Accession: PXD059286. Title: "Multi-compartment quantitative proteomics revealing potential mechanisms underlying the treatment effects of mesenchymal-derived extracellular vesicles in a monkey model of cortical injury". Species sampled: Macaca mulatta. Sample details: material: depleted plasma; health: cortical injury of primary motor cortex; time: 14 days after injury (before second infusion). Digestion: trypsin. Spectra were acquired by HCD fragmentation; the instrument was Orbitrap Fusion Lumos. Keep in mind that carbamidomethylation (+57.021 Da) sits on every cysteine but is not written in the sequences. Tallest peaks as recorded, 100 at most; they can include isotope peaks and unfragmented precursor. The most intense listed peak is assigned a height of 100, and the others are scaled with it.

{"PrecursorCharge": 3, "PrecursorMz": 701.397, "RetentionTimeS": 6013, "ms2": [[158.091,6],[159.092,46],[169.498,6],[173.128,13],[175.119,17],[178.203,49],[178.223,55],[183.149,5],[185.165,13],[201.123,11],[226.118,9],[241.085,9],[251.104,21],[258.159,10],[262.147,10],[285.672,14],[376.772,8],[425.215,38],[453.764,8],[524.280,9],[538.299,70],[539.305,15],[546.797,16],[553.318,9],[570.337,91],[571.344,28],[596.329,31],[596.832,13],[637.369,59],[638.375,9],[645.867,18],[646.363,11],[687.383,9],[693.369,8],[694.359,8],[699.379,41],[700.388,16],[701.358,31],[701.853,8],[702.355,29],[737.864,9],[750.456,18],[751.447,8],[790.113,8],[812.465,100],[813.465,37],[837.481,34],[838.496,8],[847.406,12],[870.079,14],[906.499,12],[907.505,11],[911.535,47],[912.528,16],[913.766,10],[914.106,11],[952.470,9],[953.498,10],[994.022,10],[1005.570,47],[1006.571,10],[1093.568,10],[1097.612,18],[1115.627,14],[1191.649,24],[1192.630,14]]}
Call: LAKHLEVDVWVIEPQGIR
Confidence: 90%
Modified residues: none
Formula: C97H156N26O26
Intensity explained: 47%
Bond coverage: 7 of 17
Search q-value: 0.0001
Neutral mass: 2101.169 Da
Stretches of unproven order: L1-D8, P14-I17
Ions assigned:
158.091  y1-NH3
159.092  immonium W
175.119  y1
226.118  internal PQ
285.672  y5 2+
453.764  b8 2+
553.318  y5-NH3
570.337  y5
571.344  y5 13C
596.329  b10 2+
596.832  b10 2+ 13C
645.867  b11 2+
646.363  b11 2+ 13C
699.379  y6
700.388  y6 13C
812.465  y7
813.465  y7 13C
906.499  b8
907.505  b8 13C
911.535  y8
1005.570  b9
1006.571  b9 13C
1097.612  y9
1191.649  b10